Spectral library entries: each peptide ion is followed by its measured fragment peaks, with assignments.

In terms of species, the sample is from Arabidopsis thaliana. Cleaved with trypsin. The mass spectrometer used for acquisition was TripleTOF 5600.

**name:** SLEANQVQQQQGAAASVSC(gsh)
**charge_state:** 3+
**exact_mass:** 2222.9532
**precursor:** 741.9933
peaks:
"385.085","100" "643.300","55" [b6+] "842.295","54" [y6+] "514.128","45" [y2+] "515.239","42" [b5+] "700.229","39" [y4+] "970.334","37" "173.130","35" [a2+] "298.056","35" "201.124","30" [b2+]
"257.126","27" [internal QQ] "725.357","27" [b7-NH3+] "656.316","26" "724.362","26" [b7-H2O+] "771.259","26" [y5+] "683.326","25" "439.101","24" "847.420","23" "368.151","23" "385.178","23"
"971.373","23" "1100.504","22" "1081.392","21" [y9-NH3+] "427.097","20" [y1+] "152.056","19" "283.140","19" "797.383","19" "312.050","19" "1382.663","19" [b13+] "184.134","18"
"315.132","18" [internal EAN] "484.157","18" "571.182","18" "1126.567","18" [b10+] "1524.711","16" [b15+] "231.042","15" "451.192","15" "613.196","15" [y3+] "625.192","15" "1254.622","15" [b11+]
"185.163","14" "216.121","14" "625.289","14" [b6-H2O+] "627.263","14" "841.328","14" "954.429","14" "1098.439","14" [y9+] "136.062","12" "462.170","12" "467.223","12"
"1099.467","12" "129.066","11" [internal GA] "166.073","11" "182.126","11" "846.906","11" "870.394","11" "981.461","11" [b9-NH3+] "1109.524","9" [b10-NH3+] "896.016","8" "1179.567","7"
"1382.656","7" "1465.587","7" [y12-NH3+] "1776.962","4" "1612.777","4"
$$$$
Confidence in the match: fairly high

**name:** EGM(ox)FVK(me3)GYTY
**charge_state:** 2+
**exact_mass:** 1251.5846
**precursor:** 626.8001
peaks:
"919.493","100" [y7+] "952.460","80" [b8-H2O+] "970.472","52" [b8+] "283.127","52" [y2+] "772.422","52" [y6+] "316.098","47" [b3-H2O+] "673.360","43" [y5+] "860.463","42" "470.244","33" "527.261","33" [b9-H2O++]
"136.077","28" [imm(Y)] "182.081","28" [y1+] "334.110","23" [b3+] "789.400","23" [b7-H2O+] "754.411","19" [y6-H2O+] "906.457","19" "435.165","19" "585.794","19" "617.789","19" [precursor-H2O++] "687.344","19"
"924.475","19" "165.054","14" "219.142","14" "304.129","14" "363.241","14" "371.166","14" "405.192","14" "462.318","14" "594.809","14" "608.788","14"
"750.380","14" [b6+] "807.404","14" [b7+] "878.496","14" "888.495","14" "989.510","14" "1053.523","14" [b9-H2O+] "239.101","9" "252.100","9" "265.121","9" [y2-H2O+] "492.289","9"
"1009.473","9" "1035.494","9" "1053.462","9" "1066.413","9" "1071.539","9" "1540.895","5" "1198.940","5" "1207.520","5" "1217.618","5" "1376.896","5"
"1464.282","5"
$$$$
Confidence in the match: fairly high

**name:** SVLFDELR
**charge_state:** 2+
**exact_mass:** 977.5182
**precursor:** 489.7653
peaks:
"792.424","100" [y6+] "679.336","63" [y5+] "159.114","37" [a2+] "532.270","28" [y4+] "417.246","23" [y3+] "288.201","15" [y2+] "187.106","15" [b2+] "233.168","10" "245.073","7" "263.103","6" [internal FD]
"175.118","6" [y1+] "120.081","6" [imm(F)] "300.191","5" [b3+] "392.141","5" [internal FDE] "235.105","4" [internal FD-CO] "396.715","4" [y6++] "119.050","4" "277.099","4" "114.093","3" "158.091","3" [y1-NH3+]
"197.126","3" "217.100","3" "340.146","3" "775.396","3" [y6-NH3+] "156.114","3" "399.231","3" [y3-H2O+] "662.312","3" [y5-NH3+] "471.252","2" "680.323","2" "505.233","2"
"536.208","2" "540.011","2" "637.308","2" "644.321","2" "774.430","2" "661.343","1"
$$$$
Confidence in the match: high